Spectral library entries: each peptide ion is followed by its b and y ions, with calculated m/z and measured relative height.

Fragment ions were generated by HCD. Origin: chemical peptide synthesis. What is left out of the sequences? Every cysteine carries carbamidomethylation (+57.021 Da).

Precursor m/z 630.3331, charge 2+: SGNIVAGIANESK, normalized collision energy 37
145.061 16 b2
147.113 3 y1
234.145 18 y2
259.104 100 b3
363.187 9 y3
372.188 23 b4
471.256 3 b5
477.230 21 y4
548.267 24 y5
661.352 4 y6
718.373 22 y7
789.410 32 y8
888.479 21 y9
1001.563 2 y10

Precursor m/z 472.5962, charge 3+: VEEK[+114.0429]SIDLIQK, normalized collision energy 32
147.113 21 y1
229.118 63 b2
275.171 42 y2
358.161 6 b3
388.255 36 y3
501.340 30 y4
529.814 8 y8 2+
600.299 4 b4
616.366 100 y5
687.331 14 b5
729.451 21 y6
800.415 3 b6
816.483 40 y7
915.442 3 b7

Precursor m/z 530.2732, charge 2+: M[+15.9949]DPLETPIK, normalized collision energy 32
147.113 14 y1
260.197 3 y2
263.070 45 b2
357.250 31 y3
360.122 4 b3
399.242 44 y7 2+
458.297 21 y4
473.206 2 b4
587.340 16 y5
602.249 2 b5
700.424 17 y6
703.297 2 b6
797.477 100 y7
912.504 8 y8

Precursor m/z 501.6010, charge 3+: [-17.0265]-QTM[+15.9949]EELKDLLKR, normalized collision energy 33
175.119 40 y1
208.653 8 y3 2+
213.087 18 b2
265.195 56 y4 2+
303.214 47 y2
322.708 23 y5 2+
360.122 26 b3
386.756 54 y6 2+
416.298 74 y3
443.298 69 y7 2+
489.165 22 b4
507.819 40 y8 2+
529.382 36 y4
572.340 100 y9 2+
618.208 11 b5
644.409 77 y5
645.858 33 y10 2+
696.382 2 y11 2+
772.504 18 y6
885.588 7 y7
974.414 23 b8
1014.631 2 y8
1087.498 2 b9